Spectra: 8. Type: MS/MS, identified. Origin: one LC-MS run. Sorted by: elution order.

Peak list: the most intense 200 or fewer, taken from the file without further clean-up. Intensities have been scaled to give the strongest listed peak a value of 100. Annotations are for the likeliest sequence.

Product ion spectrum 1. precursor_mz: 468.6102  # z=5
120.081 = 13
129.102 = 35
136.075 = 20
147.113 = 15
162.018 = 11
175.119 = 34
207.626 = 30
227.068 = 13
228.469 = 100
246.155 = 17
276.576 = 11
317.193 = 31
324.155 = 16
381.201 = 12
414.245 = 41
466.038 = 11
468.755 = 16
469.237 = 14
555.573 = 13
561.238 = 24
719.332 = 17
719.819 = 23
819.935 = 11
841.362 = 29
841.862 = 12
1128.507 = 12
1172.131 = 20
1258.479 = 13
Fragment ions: 175.119 y1 | 246.155 y2 | 317.193 y3 | 414.245 y4 | 207.626 y4^2 | 381.201 b3 | 324.155 b5^2 | 719.332 b11^2 | 841.362 b13^2 | 561.238 b13^3 | 136.075 immonium Y | 841.862 b13^2 13C
Leading candidate: SRHHEMPREYNEDEDPAAR 0.90

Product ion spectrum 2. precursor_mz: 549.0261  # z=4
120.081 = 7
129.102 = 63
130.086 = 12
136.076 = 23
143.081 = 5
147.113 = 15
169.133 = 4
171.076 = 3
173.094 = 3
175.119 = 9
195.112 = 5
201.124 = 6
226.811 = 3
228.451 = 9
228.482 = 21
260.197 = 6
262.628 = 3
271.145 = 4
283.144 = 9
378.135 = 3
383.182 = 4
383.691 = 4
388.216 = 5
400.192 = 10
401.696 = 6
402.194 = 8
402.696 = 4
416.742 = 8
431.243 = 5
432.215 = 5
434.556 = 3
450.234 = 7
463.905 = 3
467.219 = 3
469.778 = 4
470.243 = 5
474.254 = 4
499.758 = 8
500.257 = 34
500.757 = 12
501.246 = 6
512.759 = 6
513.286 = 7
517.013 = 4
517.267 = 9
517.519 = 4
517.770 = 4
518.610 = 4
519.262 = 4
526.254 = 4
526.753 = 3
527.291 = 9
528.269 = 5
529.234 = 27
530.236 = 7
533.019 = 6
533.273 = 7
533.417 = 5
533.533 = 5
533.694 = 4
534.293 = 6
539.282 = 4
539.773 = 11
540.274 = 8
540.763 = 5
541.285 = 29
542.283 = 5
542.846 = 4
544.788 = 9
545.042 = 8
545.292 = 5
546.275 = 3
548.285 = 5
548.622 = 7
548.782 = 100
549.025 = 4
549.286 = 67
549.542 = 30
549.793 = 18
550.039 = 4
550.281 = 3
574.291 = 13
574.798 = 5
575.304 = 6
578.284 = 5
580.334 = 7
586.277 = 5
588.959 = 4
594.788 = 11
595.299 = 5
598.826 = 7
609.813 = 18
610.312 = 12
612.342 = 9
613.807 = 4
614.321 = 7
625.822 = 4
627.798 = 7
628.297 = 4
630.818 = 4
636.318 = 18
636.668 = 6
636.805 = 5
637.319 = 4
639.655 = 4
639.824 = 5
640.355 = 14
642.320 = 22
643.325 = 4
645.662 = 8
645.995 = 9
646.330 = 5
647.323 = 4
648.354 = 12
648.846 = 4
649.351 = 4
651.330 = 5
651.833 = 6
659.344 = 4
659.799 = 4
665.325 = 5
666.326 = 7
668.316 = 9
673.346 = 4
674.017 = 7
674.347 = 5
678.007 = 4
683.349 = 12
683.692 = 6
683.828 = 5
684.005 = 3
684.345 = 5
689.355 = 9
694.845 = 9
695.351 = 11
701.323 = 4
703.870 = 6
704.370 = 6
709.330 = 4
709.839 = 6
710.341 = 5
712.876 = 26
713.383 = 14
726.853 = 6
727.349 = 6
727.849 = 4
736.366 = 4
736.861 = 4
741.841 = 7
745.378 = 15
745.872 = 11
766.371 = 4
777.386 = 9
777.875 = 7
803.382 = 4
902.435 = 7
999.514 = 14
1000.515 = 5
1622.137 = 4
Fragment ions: 175.119 y1 | 416.742 y6^2 | 474.254 y7^2 | 574.291 y9^2 | 609.813 y10^2 | 726.853 y12^2 | 777.386 y13^2 | 470.243 b5 | 541.285 b6 | 271.145 b6^2 | 640.355 b7 | 694.845 y12-CH4SO^2 | 745.378 y13-CH4SO^2 | 262.628 b6-NH3^2 | 736.366 b15-H2O^2 | 513.286 a6 | 549.025 parent^4 | 120.081 immonium F | 574.798 y9^2 13C | 575.304 y9^2 13C2 | 610.312 y10^2 13C | 695.351 y12-CH4SO^2 13C | 727.349 y12^2 13C | 727.849 y12^2 13C2 | 736.861 b15-H2O^2 13C
Leading candidate: ARGGQAVTSM[+15.9949]AAEDKERPFR 0.90

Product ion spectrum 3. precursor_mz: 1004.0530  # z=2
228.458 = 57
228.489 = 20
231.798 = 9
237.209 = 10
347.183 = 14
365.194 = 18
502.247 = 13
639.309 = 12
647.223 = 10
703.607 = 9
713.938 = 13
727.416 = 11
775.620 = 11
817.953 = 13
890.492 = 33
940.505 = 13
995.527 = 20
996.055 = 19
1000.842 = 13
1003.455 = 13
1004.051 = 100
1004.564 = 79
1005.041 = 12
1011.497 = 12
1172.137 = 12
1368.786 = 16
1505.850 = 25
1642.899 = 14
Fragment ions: 1368.786 y12 | 1505.850 y13 | 1642.899 y14 | 890.492 y15^2 | 365.194 b3 | 502.247 b4 | 639.309 b5 | 347.183 b3-H2O | 995.527 parent-NH3^2 | 1004.051 parent^2
Leading candidate: NIHHHQILAINRGENLK 0.90

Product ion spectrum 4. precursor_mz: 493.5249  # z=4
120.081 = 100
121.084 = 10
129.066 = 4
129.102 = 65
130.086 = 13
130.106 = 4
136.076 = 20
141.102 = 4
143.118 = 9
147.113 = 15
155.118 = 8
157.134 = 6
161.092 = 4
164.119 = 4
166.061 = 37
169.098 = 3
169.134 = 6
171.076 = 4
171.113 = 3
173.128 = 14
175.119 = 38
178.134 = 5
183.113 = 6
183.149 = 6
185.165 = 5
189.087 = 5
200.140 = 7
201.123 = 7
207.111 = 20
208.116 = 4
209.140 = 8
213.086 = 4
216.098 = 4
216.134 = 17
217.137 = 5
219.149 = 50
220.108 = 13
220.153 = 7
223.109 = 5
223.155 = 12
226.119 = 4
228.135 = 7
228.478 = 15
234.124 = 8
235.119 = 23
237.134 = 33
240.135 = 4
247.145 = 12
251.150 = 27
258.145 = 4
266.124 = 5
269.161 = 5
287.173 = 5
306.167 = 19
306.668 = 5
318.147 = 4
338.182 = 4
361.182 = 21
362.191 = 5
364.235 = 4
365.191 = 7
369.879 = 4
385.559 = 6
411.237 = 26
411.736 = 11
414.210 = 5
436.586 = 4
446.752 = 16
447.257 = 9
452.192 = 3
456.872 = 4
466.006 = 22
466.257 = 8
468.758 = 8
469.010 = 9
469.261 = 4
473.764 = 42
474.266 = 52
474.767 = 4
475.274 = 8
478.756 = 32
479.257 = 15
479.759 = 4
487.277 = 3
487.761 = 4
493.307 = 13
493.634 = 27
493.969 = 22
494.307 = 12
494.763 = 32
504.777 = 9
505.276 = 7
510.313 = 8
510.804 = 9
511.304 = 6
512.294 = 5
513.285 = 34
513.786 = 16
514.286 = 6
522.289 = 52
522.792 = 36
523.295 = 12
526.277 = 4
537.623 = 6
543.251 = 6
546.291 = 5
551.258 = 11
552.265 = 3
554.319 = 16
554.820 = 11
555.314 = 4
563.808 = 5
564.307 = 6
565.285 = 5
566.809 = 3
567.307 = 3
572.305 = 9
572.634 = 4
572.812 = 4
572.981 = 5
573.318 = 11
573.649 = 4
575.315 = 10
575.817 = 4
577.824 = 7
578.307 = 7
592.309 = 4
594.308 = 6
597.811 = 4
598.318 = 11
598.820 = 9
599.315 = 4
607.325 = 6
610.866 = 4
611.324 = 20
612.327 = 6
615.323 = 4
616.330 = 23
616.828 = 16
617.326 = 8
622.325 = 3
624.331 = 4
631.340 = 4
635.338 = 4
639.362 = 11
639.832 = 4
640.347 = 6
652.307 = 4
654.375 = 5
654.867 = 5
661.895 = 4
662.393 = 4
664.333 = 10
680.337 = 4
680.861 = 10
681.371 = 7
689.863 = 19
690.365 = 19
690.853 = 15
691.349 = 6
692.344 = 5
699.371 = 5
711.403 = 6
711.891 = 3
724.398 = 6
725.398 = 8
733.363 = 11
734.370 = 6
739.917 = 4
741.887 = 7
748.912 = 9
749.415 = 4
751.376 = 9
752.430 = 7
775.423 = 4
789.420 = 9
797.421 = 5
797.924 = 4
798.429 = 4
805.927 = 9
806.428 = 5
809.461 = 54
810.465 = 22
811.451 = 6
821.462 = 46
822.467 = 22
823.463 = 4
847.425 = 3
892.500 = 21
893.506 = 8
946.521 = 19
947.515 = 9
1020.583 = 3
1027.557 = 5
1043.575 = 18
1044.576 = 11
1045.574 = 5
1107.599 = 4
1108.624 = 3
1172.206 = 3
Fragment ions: 175.119 y1 | 361.182 y3 | 474.266 y4 | 611.324 y5 | 306.167 y5^2 | 724.398 y6 | 821.462 y7 | 411.237 y7^2 | 892.500 y8 | 446.752 y8^2 | 1020.583 y9 | 510.804 y9^2 | 554.319 y10^2 | 369.879 y10^3 | 610.866 y11^2 | 654.375 y12^2 | 436.586 y12^3 | 468.758 y17^4 | 237.134 b2 | 365.191 b3 | 551.258 b5 | 664.333 b6 | 751.376 b7 | 624.331 b12^2 | 594.308 y5-NH3 | 733.363 b7-H2O | 847.425 b8-NH3 | 566.809 b11-H2O^2 | 209.140 a2 | 240.135 internal GLS-H2O | 258.145 internal GLS | 269.161 internal SKA-H2O | 287.173 internal SKA | 364.235 internal IHL | 306.668 y5^2 13C | 411.736 y7^2 13C | 447.257 y8^2 13C | 469.010 y17^4 13C | 469.261 y17^4 13C2 | 475.274 y4 13C | 511.304 y9^2 13C | 552.265 b5 13C | 554.820 y10^2 13C | 567.307 b11-H2O^2 13C | 612.327 y5 13C | 734.370 b7-H2O 13C | 822.467 y7 13C | 823.463 y7 13C2 | 893.506 y8 13C
Leading candidate: VHQEGLSLSKAPIHLGER 0.99

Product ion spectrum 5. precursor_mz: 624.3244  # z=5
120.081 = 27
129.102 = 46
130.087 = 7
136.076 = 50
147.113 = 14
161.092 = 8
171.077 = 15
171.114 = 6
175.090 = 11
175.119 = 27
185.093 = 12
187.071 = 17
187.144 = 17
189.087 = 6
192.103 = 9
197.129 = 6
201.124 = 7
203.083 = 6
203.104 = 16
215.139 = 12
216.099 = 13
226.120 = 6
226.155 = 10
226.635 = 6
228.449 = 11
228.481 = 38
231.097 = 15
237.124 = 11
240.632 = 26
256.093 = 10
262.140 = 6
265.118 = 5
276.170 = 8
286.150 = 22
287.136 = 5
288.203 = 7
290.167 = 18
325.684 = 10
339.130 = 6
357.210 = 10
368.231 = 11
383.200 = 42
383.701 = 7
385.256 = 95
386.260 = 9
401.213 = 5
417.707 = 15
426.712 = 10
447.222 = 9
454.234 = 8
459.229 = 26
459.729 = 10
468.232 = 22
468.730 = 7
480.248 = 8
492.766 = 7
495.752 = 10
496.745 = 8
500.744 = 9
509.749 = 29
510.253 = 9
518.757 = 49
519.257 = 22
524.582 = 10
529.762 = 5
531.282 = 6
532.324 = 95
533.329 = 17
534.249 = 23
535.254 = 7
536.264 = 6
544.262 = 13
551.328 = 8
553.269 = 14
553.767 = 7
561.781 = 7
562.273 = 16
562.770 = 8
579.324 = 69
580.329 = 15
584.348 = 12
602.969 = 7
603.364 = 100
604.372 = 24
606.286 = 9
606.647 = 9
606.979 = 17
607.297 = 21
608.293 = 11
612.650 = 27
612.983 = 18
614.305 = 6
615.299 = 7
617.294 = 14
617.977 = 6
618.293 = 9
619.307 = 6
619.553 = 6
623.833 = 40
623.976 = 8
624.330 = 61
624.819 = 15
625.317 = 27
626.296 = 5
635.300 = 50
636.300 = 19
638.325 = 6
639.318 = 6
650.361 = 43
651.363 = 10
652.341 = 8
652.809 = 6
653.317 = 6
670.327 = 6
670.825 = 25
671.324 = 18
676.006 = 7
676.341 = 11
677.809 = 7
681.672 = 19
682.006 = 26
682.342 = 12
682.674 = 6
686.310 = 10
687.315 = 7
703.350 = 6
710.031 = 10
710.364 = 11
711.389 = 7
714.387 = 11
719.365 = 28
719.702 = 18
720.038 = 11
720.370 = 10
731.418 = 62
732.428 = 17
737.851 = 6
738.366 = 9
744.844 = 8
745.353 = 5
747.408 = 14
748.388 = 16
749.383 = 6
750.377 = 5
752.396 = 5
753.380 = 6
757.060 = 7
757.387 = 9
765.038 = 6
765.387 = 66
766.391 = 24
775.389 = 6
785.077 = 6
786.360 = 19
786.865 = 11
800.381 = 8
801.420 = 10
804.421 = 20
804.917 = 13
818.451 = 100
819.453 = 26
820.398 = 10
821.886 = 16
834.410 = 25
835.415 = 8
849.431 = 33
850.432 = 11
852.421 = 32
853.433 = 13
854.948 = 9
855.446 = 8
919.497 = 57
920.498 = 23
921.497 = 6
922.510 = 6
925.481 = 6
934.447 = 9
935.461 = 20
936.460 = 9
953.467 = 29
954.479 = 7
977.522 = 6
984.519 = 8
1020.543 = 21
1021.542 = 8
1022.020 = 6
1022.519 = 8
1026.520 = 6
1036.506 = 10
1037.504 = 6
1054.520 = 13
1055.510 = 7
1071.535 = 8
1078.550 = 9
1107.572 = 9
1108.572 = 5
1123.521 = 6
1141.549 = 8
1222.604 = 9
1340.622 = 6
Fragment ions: 147.113 y1 | 262.140 y2 | 447.222 y4 | 534.249 y5 | 635.300 y6 | 748.388 y7 | 849.431 y8 | 203.083 b2 | 607.297 b5 | 383.200 b10^3 | 638.325 b11^2 | 1022.020 b18^2 | 681.672 b18^3 | 1078.550 b19^2 | 719.365 b19^3 | 757.060 b20^3 | 129.102 y1-H2O | 130.087 y1-NH3 | 617.294 y6-H2O | 977.522 y18-NH3^2 | 1020.543 y19-H2O^2 | 854.948 b15-H2O^2 | 175.090 a2 | 624.330 parent^5 | 120.081 immonium F | 535.254 y5 13C | 618.293 y6-H2O 13C | 636.300 y6 13C | 682.006 b18^3 13C | 682.342 b18^3 13C2 | 682.674 b18^3 13C3 | 719.702 b19^3 13C | 720.038 b19^3 13C2 | 720.370 b19^3 13C3 | 850.432 y8 13C | 855.446 b15-H2O^2 13C | 1022.519 b18^2 13C
Leading candidate: MAFKEPKPMSKEPKPDSNLLTITSGQDK 0.90

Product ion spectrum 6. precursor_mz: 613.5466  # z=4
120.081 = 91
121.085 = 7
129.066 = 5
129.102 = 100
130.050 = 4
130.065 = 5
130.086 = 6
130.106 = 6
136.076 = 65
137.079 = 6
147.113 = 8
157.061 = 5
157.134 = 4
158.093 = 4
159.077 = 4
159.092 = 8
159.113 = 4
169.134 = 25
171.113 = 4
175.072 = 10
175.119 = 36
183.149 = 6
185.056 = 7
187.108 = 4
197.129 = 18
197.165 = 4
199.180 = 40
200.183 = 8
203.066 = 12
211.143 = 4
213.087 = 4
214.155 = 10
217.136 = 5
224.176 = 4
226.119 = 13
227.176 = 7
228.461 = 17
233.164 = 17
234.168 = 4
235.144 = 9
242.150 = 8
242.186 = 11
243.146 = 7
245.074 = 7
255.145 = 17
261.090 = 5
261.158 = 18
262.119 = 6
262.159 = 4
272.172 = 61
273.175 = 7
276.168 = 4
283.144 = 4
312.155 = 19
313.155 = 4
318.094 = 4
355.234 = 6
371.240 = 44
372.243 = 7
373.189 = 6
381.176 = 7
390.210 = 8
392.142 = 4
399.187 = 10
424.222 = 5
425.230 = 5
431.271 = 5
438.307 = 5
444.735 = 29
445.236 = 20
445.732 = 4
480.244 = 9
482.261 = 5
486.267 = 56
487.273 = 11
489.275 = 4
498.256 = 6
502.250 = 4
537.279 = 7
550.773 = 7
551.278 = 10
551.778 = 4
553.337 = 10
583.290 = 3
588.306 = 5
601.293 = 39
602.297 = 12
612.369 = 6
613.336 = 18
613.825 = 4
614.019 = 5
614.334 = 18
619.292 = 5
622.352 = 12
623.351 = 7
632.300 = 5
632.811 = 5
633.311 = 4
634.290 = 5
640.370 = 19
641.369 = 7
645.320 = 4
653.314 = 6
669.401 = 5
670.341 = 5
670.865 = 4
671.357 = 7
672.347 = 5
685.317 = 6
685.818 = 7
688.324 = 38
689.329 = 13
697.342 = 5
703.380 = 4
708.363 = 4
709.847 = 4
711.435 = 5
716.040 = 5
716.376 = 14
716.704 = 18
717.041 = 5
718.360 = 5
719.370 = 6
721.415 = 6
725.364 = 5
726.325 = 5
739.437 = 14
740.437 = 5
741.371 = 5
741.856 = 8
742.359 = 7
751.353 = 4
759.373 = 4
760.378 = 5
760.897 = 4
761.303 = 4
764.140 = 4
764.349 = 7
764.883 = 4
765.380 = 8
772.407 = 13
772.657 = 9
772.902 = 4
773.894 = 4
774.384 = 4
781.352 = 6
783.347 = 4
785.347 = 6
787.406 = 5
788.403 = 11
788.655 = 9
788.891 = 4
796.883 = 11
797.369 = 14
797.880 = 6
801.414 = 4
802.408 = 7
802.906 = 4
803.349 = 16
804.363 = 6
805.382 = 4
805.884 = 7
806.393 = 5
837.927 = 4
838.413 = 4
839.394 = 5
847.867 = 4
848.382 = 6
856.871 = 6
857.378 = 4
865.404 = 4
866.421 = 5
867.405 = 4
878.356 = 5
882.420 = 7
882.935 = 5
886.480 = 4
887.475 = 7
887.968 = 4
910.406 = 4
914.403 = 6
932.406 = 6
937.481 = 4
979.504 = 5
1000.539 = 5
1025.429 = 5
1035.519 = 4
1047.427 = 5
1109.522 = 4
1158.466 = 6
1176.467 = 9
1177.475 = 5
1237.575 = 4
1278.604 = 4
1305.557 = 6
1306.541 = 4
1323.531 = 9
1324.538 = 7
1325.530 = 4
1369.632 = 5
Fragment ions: 175.119 y1 | 272.172 y2 | 371.240 y3 | 486.267 y4 | 601.293 y5 | 688.324 y6 | 803.349 y7 | 932.406 y8 | 1047.427 y9 | 1176.467 y10 | 1323.531 y11 | 726.325 y12^2 | 783.347 y13^2 | 856.871 y14^2 | 242.186 b2 | 438.307 b4 | 553.337 b5 | 640.370 b6 | 739.437 b7 | 1000.539 b9 | 882.420 b15^2 | 158.093 y1-NH3 | 255.145 y2-NH3 | 583.290 y5-H2O | 785.347 y7-H2O | 1158.466 y10-H2O | 847.867 y14-H2O^2 | 224.176 b2-H2O | 211.143 b4-NH3^2 | 622.352 b6-H2O | 721.415 b7-H2O | 612.369 a6 | 711.435 a7 | 312.155 internal PVD | 318.094 internal DSD | 392.142 internal FED | 399.187 internal PVDS | 498.256 internal PVDSV | 537.279 internal FNKF | 645.320 internal PVDSVF | 120.081 immonium F | 121.085 immonium F 13C | 273.175 y2 13C | 313.155 internal PVD 13C | 372.243 y3 13C | 487.273 y4 13C | 602.297 y5 13C | 623.351 b6-H2O 13C | 641.369 b6 13C | 689.329 y6 13C | 740.437 b7 13C | 857.378 y14^2 13C | 1177.475 y10 13C | 1324.538 y11 13C
Leading candidate: KLPVDSVFNKFEDEDSDDVPR 0.99

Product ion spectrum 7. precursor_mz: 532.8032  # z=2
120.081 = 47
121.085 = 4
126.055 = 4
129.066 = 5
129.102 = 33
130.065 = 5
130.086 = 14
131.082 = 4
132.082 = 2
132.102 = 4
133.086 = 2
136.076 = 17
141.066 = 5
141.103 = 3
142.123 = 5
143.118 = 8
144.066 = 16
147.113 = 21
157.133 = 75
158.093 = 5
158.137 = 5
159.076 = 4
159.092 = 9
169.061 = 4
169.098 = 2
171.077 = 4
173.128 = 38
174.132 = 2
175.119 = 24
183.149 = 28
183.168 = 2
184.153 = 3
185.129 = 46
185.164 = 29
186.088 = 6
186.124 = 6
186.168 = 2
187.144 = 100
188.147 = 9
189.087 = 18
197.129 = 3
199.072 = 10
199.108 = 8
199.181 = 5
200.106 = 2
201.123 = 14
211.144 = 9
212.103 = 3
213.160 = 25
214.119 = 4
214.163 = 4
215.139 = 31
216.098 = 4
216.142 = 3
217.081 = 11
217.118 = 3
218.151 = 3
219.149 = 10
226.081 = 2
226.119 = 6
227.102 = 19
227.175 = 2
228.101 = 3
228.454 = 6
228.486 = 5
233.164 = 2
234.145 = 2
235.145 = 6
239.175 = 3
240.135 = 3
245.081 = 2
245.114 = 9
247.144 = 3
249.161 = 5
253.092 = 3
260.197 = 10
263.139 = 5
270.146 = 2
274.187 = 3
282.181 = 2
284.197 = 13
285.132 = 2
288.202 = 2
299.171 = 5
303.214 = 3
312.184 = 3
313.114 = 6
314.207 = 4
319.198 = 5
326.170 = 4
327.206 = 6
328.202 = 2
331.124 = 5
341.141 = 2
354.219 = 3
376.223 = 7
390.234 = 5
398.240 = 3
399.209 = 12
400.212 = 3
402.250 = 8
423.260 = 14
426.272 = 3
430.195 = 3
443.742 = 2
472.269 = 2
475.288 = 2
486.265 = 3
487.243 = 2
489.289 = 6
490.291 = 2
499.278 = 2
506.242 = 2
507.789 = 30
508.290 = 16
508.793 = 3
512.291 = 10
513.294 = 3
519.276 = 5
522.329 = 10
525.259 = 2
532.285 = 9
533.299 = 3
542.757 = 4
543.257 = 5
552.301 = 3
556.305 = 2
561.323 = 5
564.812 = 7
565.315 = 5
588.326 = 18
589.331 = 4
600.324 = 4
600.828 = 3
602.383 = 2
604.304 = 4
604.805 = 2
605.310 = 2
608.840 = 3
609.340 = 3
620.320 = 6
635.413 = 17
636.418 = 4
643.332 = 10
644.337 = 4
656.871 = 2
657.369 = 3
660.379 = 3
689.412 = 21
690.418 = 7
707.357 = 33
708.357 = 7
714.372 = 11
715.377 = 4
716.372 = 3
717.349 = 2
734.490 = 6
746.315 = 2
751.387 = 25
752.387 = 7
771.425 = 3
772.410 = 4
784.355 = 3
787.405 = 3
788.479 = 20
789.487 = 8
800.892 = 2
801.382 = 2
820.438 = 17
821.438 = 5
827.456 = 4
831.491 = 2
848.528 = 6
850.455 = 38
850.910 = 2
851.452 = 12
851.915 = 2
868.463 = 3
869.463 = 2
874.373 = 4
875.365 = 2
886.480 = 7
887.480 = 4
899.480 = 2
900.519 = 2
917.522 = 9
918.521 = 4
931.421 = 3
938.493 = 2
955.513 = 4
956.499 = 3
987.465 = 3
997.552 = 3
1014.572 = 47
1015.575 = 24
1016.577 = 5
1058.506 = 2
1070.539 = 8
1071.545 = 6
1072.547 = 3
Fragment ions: 147.113 y1 | 260.197 y2 | 423.260 y3 | 522.329 y4 | 635.413 y5 | 848.528 y7 | 475.288 y8^2 | 217.081 b2 | 331.124 b3 | 430.195 b4 | 129.102 y1-H2O | 130.086 y1-NH3 | 831.491 y7-NH3 | 199.072 b2-H2O | 313.114 b3-H2O | 787.405 b7-H2O | 189.087 a2 | 136.076 immonium Y | 636.418 y5 13C
Leading candidate: DTNVLVYIK 0.90
Another precursor seems to contribute: TLPLTGSTFHDQIAMLSHR [z=4] - 175.119 y1 | 215.139 b2 | 399.209 y3 | 512.291 y4 | 643.332 y5 | 714.372 y6 | 771.425 b8 | 827.456 y7 | 955.513 y8 | 1070.539 y9

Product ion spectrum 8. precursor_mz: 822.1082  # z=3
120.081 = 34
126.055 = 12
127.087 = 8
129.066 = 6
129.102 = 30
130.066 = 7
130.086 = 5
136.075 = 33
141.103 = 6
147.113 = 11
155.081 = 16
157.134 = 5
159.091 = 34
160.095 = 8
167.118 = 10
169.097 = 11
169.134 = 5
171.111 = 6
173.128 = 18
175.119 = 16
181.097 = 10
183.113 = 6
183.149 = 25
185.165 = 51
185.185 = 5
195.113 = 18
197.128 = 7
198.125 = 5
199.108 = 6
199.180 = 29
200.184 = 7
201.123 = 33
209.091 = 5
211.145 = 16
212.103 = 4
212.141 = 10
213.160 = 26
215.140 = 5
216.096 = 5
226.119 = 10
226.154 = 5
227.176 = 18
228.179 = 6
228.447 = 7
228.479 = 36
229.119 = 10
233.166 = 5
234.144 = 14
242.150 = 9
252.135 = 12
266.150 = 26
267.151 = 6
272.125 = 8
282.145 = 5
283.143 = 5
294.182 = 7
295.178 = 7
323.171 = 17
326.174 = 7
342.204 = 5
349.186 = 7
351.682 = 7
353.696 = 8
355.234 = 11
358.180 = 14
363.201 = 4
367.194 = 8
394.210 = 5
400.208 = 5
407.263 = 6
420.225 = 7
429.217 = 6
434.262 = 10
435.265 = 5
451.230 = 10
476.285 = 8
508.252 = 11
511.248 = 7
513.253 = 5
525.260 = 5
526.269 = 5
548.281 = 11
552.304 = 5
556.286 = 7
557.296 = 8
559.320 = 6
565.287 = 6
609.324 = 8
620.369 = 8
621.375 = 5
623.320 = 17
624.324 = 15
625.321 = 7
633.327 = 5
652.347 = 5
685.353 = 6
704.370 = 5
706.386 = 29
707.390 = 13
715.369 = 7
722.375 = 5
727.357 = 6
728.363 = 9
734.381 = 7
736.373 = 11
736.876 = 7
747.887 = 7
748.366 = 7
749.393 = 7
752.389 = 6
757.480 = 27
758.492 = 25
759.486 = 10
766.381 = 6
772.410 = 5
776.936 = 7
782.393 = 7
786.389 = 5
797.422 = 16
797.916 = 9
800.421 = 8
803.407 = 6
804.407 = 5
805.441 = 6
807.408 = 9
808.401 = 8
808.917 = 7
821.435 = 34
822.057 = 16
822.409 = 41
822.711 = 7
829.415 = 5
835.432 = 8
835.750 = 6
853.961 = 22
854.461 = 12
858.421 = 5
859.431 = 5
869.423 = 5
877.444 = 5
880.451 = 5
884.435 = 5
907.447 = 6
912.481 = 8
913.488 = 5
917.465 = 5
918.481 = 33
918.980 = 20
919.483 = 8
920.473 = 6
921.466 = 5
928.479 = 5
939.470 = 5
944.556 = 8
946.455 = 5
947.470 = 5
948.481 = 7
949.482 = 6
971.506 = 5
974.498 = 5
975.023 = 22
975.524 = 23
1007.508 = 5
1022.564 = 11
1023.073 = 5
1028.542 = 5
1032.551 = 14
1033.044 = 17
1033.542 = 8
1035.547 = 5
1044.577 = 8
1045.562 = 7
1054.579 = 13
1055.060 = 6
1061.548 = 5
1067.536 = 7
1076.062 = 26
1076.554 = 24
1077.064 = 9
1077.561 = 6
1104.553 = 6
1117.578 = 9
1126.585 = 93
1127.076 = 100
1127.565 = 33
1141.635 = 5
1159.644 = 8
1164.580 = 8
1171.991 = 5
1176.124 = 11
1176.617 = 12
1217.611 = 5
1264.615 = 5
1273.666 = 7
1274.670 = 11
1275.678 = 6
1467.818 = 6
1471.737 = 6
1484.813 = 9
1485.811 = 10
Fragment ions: 175.119 y1 | 556.286 y4 | 782.393 y6 | 869.423 y7 | 513.253 y8^2 | 747.887 y12^2 | 797.422 y13^2 | 853.961 y14^2 | 918.481 y15^2 | 975.023 y16^2 | 1032.551 y17^2 | 1076.062 y18^2 | 1126.585 y19^2 | 1176.124 y20^2 | 213.160 b2 | 1007.508 y8-H2O | 1067.536 y18-NH3^2 | 1117.578 y19-H2O^2 | 185.165 a2 | 342.204 internal EIV | 120.081 immonium F | 854.461 y14^2 13C | 918.980 y15^2 13C | 919.483 y15^2 13C2 | 975.524 y16^2 13C | 1033.044 y17^2 13C | 1033.542 y17^2 13C2 | 1076.554 y18^2 13C | 1077.064 y18^2 13C2 | 1077.561 y18^2 13C3 | 1176.617 y20^2 13C
Leading candidate: IVTSDLEIVNILERSPESFFR 0.99

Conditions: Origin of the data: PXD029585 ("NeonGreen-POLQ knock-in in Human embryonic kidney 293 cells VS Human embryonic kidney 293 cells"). The origin of the sample is Homo sapiens. Sample details: strain: HEK-293T; material: nuclear extract; extract: mNeonGreen-Trap immunoprecipitation. For digestion, trypsin was used. Instrument and fragmentation method: Orbitrap Exploris 480, HCD.